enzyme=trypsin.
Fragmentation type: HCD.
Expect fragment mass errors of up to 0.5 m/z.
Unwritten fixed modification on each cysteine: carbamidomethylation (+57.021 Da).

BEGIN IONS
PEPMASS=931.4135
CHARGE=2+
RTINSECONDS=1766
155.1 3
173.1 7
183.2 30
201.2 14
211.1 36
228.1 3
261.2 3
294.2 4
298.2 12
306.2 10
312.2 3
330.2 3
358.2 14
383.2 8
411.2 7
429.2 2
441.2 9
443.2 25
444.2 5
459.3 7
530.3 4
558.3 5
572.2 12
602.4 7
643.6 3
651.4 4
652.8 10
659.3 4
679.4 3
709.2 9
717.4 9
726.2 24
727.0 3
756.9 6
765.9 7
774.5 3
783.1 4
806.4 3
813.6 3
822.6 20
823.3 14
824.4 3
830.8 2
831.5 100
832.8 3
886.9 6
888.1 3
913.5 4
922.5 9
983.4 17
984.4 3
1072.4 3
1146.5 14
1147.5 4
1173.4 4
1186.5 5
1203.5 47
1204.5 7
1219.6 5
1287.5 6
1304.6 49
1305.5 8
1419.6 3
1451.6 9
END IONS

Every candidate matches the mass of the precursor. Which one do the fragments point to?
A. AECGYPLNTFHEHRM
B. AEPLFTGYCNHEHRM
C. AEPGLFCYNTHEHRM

It's B: AEPLFTGYCNHEHRM.

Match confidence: confident, 99%
Explained peaks: y13++ at 831.5; y10 at 1304.6; y9 at 1203.5; b2-H2O at 183.2; y3 at 443.2; y11++ at 726.2; y13-H2O++ at 822.6; y7 at 983.4; y8 at 1146.5; b2 at 201.2; b3 at 298.2; y4 at 572.2; y2 at 306.2; y10++ at 652.8; y11 at 1451.6; p-H2O++ at 922.5; y11-H2O++ at 717.4; y5 at 709.2; y10 M+1 at 1305.5; a4 at 383.2; y9++ at 602.4; a2 at 173.1; y9 M+1 at 1204.5; b4 at 411.2; y14-H2O++ at 886.9; y10-NH3 at 1287.5; b5 at 558.3; y9-NH3 at 1186.5; y3 M+1 at 444.2; a5 at 530.3; y12++ at 783.1; b6 at 659.3; y8 M+1 at 1147.5; y7 M+1 at 984.4; b12 at 1419.6; y6-NH3 at 806.4